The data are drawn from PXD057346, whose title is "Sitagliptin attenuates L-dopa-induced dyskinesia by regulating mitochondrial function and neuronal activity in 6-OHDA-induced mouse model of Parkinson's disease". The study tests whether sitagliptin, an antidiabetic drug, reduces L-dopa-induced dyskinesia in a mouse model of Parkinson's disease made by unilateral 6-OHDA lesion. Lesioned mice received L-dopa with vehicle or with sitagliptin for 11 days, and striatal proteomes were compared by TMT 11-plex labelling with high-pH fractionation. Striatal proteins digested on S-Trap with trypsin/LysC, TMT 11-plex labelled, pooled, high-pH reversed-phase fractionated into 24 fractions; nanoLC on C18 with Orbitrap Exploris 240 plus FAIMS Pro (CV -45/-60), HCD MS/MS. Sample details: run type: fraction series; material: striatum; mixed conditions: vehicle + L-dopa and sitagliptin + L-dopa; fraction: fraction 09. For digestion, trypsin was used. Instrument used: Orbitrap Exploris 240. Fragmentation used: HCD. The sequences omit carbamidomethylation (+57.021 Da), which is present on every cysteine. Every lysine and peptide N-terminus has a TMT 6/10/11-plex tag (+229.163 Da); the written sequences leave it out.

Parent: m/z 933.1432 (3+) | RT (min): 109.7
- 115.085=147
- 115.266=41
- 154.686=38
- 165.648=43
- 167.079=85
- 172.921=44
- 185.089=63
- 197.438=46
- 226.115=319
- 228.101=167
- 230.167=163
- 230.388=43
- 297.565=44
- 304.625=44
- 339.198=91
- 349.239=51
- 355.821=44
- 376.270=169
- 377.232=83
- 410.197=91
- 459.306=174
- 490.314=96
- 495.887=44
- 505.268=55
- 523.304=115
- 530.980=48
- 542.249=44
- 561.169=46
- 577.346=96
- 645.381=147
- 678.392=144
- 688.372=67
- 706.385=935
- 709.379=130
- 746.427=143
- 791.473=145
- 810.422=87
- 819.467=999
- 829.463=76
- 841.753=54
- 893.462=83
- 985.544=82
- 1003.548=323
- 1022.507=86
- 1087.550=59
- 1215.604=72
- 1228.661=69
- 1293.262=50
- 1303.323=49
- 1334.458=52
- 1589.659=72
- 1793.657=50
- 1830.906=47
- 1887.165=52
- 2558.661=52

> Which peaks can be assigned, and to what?
y(1): 376.270
y(2): 523.304
y(3): 709.379
y(4): 810.422
b(1): 377.232
b(2): 490.314
b(3): 577.346
b(4): 706.385
b(5): 819.467
b(7): 1003.548
b(9): 1228.661
y(2)-CH4SO: 459.306
y(3)-CH4SO: 645.381
y(4)-CH4SO: 746.427
y(5)-CH4SO: 893.462
y(6)-CH4SO: 1022.507
b(4)-H2O: 688.372
b(7)-H2O: 985.544
a(1): 349.239
a(4): 678.392
a(5): 791.473
internal PS-H2O: 167.079
internal PS: 185.089
internal PQ: 226.115
internal PQL: 339.198
internal PSPQ: 410.197
intact tag: 230.167

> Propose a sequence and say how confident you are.
FLSEIPSPQLLQEEM(ox)TWM(ox)K
Estimated probability: 99%

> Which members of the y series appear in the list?
y1, y2, y3 and y4.

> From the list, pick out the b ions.
b1, b2, b3, b4, b5, b7 and b9.

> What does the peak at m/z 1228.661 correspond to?
The ion b(9) gives the peak at m/z 1228.661; it corresponds to the first 9 residues (FLSEIPSPQ), charge 1+.

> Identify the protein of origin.
Ethanolamine kinase 1 (Etnk1, Q9D4V0), residues 187 to 205.